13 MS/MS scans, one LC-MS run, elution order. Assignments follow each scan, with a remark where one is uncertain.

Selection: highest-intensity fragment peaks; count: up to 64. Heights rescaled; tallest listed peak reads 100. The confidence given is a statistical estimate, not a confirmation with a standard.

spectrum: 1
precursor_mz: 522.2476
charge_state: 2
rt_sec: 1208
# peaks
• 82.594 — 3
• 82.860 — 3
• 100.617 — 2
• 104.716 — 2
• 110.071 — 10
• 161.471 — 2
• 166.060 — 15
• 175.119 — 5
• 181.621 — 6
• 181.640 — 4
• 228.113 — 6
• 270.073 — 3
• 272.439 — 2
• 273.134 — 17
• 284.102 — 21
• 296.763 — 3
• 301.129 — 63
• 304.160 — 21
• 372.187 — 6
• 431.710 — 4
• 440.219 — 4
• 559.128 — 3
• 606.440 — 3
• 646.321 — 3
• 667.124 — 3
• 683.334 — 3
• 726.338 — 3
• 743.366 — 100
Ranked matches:
* YHPGLGDER [0.80]
Observed mass: 1042.481 Da
Fragment ions: 110.071 imm H; 175.119 y1; 273.134 a2; 301.129 b2; 304.160 y2; 372.187 y7^2; 431.710 y8-H2O^2; 726.338 y7-NH3; 743.366 y7

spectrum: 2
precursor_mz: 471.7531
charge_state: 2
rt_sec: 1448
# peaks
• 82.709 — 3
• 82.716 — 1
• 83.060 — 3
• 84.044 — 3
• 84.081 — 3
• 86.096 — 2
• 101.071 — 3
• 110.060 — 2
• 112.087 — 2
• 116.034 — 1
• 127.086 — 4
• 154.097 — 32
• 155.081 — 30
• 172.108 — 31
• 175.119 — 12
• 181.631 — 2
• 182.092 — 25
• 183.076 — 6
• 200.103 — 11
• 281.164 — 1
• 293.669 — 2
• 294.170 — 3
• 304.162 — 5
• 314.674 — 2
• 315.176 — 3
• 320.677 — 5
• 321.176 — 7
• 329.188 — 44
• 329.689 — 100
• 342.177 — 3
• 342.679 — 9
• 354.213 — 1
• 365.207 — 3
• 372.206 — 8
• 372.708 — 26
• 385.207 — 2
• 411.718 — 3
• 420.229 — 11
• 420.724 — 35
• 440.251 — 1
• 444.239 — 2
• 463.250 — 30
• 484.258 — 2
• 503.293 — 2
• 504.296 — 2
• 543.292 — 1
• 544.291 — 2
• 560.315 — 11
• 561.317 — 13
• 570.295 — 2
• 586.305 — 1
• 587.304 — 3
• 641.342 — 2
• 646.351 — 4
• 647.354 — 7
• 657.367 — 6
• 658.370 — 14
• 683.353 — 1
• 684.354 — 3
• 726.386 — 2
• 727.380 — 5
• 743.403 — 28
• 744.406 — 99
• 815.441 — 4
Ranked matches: none found
Observed mass: 941.492 Da

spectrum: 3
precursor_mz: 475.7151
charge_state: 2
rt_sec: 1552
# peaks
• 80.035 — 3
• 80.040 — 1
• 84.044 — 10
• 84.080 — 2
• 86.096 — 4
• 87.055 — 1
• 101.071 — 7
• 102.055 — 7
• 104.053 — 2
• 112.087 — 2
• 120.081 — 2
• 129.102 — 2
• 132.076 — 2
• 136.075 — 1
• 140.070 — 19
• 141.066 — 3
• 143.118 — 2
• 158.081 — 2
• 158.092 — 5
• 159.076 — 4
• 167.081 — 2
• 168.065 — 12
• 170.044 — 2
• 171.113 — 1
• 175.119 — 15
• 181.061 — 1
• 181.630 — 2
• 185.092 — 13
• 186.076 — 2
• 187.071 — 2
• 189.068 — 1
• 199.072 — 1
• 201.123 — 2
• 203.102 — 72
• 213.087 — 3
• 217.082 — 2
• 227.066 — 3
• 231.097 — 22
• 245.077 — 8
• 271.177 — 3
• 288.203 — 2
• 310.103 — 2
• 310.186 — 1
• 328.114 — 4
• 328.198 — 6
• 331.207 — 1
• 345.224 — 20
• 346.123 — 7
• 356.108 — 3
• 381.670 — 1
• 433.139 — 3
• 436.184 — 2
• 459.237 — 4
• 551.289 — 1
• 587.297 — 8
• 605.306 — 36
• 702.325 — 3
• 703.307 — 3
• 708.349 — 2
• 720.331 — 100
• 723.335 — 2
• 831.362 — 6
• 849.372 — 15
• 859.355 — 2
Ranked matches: none found
Observed mass: 949.416 Da

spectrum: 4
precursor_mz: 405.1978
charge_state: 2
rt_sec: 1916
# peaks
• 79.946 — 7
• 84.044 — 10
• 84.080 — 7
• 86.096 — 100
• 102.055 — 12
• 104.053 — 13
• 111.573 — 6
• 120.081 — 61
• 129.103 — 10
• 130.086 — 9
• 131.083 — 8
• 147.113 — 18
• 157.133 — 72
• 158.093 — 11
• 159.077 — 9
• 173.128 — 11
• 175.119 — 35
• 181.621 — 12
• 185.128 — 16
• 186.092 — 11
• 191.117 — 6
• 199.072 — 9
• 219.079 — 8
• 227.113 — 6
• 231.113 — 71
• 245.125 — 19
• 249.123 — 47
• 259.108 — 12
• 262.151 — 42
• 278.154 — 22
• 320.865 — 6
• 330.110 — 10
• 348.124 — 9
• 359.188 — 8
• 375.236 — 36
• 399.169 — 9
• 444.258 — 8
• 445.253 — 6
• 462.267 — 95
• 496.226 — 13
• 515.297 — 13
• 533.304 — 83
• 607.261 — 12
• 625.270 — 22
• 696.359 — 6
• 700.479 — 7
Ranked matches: no peptide assigned
Observed mass: 808.381 Da

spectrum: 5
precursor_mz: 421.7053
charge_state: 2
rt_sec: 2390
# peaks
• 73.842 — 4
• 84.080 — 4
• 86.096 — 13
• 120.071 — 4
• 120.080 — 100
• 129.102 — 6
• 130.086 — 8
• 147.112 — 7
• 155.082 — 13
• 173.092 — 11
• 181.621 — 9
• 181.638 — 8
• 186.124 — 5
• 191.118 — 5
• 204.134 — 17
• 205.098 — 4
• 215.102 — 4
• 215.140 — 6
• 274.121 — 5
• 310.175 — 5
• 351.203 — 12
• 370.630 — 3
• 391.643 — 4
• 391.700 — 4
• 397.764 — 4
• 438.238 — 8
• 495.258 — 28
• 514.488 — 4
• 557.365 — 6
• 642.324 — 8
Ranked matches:
* EAFGSFGK [0.98]
Molecular formula: C39H55N9O12
Observed mass: 841.396 Da
Stretches of unproven order: E1-A2
Fragment ions: 84.080 imm K-NH3; 120.080 imm F; 129.102 y1-H2O; 130.086 y1-NH3; 147.112 y1; 173.092 a2; 186.124 y2-H2O; 204.134 y2; 205.098 internal FG; 351.203 y3; 438.238 y4; 495.258 y5; 642.324 y6

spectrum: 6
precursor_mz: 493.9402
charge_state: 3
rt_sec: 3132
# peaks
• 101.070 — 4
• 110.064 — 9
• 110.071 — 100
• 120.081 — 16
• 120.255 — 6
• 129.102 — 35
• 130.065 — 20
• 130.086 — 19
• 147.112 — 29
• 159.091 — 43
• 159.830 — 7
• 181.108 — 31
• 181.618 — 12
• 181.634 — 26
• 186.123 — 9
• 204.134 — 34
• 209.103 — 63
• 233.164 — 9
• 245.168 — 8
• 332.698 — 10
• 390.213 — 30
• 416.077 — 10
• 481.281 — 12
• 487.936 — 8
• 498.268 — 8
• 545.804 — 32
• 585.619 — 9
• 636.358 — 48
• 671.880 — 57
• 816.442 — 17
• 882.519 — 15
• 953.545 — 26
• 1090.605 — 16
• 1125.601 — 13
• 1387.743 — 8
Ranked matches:
* HASLVRPLSEWGK [0.95]
Molecular formula: C67H106N20O18
Observed mass: 1478.799 Da
Stretches of unproven order: S3-R6, P7-S9
Fragment ions: 110.071 imm H; 129.102 y1-H2O; 130.086 y1-NH3; 147.112 y1; 159.091 imm W; 181.108 a2; 186.123 y2-H2O; 204.134 y2; 209.103 b2; 332.698 b6^2; 390.213 y3; 481.281 b9^2; 487.936 precursor-H2O^3; 545.804 b10^2; 636.358 y11^2; 671.880 y12^2; 1090.605 b10

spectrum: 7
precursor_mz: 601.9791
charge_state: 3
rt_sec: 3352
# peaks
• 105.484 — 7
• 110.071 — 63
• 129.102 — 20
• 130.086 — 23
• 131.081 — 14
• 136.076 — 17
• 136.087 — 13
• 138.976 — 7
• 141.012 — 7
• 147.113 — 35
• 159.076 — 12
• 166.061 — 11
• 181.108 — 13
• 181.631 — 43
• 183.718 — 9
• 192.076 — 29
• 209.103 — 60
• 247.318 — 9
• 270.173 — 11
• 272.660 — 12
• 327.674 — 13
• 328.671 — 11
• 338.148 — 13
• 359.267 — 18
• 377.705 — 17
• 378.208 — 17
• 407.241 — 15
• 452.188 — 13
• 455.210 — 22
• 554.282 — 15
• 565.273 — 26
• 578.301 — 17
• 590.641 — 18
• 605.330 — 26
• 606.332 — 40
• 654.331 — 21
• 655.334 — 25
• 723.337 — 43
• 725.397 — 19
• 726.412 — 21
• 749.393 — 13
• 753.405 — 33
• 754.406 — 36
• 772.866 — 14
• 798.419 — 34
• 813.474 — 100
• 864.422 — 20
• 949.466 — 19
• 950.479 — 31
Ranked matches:
* AHENITTSHPLEDVLK [0.95]
Molecular formula: C78H126N22O27
Observed mass: 1802.915 Da
Stretches of unproven order: T6-H9, P10-D13
Fragment ions: 110.071 imm H; 129.102 y1-H2O; 130.086 y1-NH3; 147.113 y1; 181.108 a2; 209.103 b2; 338.148 b3; 359.267 y3; 407.241 y7^2; 452.188 b4; 554.282 internal PLEDV; 565.273 b5; 578.301 y15^3; 723.337 b13^2; 772.866 b14^2; 798.419 y14^2; 813.474 y7

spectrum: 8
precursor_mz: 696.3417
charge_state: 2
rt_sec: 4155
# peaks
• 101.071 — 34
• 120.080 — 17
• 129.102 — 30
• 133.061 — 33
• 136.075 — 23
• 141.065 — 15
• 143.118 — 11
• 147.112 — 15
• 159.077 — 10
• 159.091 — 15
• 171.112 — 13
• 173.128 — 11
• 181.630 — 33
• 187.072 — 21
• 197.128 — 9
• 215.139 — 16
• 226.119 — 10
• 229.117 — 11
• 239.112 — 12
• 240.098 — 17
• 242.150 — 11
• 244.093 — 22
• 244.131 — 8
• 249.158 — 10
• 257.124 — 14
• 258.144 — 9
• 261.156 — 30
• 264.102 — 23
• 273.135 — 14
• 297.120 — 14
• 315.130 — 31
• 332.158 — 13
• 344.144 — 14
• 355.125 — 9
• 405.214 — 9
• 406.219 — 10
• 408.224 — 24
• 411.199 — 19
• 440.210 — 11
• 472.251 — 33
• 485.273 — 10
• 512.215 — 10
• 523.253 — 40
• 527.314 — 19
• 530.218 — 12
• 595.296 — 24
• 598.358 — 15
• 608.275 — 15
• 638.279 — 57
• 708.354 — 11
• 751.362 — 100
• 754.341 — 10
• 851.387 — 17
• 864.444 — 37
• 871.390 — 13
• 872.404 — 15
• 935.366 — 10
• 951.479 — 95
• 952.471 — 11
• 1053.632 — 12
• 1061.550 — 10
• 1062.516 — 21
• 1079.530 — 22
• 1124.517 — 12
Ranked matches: not identified
Observed mass: 1390.669 Da

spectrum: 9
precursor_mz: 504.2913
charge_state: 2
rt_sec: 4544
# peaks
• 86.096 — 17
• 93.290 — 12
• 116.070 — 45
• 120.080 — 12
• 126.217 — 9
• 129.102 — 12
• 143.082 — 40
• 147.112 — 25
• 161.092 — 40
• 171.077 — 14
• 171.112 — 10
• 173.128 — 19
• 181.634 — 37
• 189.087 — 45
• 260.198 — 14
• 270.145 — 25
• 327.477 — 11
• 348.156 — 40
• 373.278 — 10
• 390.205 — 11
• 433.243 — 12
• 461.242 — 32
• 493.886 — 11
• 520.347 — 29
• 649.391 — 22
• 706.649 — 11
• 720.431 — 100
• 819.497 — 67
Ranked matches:
* STVAEFLIK [0.99]
Molecular formula: C47H78N10O14
Observed mass: 1006.568 Da
Stretches of unproven order: S1-T2
Fragment ions: 86.096 imm L/I; 120.080 imm F; 129.102 y1-H2O; 147.112 y1; 161.092 a2; 171.077 b2-H2O; 171.112 internal VA; 189.087 b2; 260.198 y2; 270.145 b3-H2O; 348.156 internal AEF; 373.278 y3; 461.242 internal AEFL; 520.347 y4; 649.391 y5; 720.431 y6; 819.497 y7

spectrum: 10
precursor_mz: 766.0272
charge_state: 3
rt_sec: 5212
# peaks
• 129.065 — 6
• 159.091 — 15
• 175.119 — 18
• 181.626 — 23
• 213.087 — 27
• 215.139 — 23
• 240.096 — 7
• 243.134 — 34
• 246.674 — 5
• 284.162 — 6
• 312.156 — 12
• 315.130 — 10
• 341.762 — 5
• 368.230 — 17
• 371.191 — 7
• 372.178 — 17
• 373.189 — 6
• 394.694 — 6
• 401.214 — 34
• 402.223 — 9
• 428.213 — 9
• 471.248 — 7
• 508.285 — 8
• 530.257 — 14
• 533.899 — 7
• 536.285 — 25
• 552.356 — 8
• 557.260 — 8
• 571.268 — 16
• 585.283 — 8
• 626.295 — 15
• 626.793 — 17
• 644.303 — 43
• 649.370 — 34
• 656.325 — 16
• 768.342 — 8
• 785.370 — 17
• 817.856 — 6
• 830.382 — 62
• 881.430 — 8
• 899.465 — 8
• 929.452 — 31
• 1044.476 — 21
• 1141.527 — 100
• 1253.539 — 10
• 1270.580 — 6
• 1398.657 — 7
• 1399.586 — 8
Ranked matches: not identified
Observed mass: 2295.060 Da

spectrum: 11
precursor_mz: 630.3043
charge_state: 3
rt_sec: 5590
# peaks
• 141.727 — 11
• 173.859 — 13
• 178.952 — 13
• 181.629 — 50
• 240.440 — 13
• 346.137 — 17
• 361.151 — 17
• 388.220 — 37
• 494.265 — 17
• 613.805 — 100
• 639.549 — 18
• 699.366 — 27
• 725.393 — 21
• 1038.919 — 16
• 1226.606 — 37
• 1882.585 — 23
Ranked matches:
* SGNSFGLPSWMHSLPSGK [0.60]
Observed mass: 1887.891 Da
Fragment ions: 346.137 b4; 388.220 y4; 613.805 y11^2; 725.393 y7; 1226.606 y11

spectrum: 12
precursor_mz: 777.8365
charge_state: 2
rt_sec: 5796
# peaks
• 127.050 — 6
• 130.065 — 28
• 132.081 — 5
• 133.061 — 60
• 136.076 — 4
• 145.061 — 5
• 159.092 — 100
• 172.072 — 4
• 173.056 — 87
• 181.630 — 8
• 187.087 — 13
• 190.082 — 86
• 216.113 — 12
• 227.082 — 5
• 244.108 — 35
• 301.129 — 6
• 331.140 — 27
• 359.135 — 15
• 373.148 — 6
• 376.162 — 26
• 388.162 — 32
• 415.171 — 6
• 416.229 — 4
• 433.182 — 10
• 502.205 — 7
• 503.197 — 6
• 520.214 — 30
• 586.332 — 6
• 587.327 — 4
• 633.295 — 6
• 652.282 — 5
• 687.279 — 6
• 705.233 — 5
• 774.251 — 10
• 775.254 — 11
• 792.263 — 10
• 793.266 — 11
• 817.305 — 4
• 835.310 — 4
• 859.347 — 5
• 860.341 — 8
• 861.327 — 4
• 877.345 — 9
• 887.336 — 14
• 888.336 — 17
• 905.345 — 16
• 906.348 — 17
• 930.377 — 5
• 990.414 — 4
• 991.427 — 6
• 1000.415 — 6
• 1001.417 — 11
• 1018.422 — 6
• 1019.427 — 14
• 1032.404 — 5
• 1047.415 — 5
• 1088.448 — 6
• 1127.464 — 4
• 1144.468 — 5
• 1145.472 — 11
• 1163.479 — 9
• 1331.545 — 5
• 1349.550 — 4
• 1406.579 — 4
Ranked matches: unassigned
Observed mass: 1553.658 Da

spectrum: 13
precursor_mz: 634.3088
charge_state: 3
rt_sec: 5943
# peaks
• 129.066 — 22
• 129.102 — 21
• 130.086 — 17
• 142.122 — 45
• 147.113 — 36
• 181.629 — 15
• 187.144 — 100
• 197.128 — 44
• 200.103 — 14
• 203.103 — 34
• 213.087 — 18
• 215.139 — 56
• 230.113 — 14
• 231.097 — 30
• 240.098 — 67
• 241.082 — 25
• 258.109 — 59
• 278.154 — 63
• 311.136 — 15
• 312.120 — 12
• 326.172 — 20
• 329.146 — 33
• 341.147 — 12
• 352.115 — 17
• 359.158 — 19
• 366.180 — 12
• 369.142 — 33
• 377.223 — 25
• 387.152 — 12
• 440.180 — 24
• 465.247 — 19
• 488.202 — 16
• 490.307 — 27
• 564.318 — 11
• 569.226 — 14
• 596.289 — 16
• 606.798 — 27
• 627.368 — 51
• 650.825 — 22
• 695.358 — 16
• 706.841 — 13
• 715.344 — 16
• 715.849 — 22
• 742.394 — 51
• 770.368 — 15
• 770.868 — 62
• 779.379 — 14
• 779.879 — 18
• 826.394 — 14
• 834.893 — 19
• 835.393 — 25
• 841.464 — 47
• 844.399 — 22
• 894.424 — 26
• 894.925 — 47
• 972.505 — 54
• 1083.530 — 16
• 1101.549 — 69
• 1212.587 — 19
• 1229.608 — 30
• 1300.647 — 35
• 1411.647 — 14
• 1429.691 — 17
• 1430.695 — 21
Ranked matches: not identified
Observed mass: 1899.905 Da

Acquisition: The specimen is from Arabidopsis thaliana. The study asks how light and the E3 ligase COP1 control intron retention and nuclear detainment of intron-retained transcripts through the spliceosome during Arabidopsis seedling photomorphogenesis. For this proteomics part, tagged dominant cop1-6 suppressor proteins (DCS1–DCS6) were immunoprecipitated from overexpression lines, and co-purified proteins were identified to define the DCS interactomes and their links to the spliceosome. Proteins were digested with trypsin. For these measurements the instrument was Orbitrap Fusion and fragmentation was done by HCD.